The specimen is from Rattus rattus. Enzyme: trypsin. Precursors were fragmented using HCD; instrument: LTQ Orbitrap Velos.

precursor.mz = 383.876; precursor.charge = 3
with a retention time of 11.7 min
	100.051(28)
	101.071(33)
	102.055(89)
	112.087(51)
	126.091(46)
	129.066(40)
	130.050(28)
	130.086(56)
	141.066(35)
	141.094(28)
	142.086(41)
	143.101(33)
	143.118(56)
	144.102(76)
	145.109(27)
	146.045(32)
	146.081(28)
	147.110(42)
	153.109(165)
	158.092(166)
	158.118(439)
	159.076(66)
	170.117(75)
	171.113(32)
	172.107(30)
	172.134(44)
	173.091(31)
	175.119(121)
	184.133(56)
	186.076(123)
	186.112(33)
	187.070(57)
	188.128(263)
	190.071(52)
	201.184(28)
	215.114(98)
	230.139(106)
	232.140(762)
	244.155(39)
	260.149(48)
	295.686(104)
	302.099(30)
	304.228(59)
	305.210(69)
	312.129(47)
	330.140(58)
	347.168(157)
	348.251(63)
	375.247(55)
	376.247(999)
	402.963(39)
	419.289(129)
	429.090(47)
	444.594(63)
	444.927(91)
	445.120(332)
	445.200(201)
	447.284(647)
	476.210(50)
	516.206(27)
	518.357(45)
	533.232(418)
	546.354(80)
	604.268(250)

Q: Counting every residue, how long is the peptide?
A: A total of 9 residues.

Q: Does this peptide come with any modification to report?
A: Yes. Modification list: an iTRAQ 8-plex tag on the N-terminus.

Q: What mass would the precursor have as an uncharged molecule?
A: By the relation M = (m/z − 1.00728) × 3, M is 1148.606 Da.

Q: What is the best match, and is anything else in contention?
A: (+304.21)-AAVAGEDGR
Assignment confidence: 99%

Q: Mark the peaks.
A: int. AG-CO = 101.071 | imm E = 102.055 | imm R-NH3 = 112.087 | int. AG = 129.066 | int. AV-CO = 143.118 | y1-NH3 = 158.092 | int. GE-CO = 159.076 | int. AV = 171.113 | y1 = 175.119 | int. GE = 187.070 | y2-NH3 = 215.114 | y2 = 232.140 | int. GED = 302.099 | intact tag = 305.210 | y3-NH3 = 330.140 | y3 = 347.168 | a1 = 348.251 | b1 = 376.247 | a2 = 419.289 | b2 = 447.284 | y4 = 476.210 | y5-NH3 = 516.206 | a3 = 518.357 | y5 = 533.232 | b3 = 546.354 | y6 = 604.268

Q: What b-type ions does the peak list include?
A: b1, b2 and b3.

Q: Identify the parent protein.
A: Heterogeneous nuclear ribonucleoprotein C (Hnrnpc, G3V9R8, Rattus norvegicus), residues 65 to 73.

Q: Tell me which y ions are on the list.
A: y1, y2, y3, y4, y5 and y6.

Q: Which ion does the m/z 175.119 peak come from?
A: The peak at m/z 175.119 comes from y1, that is, the last residue (R), charge 1+.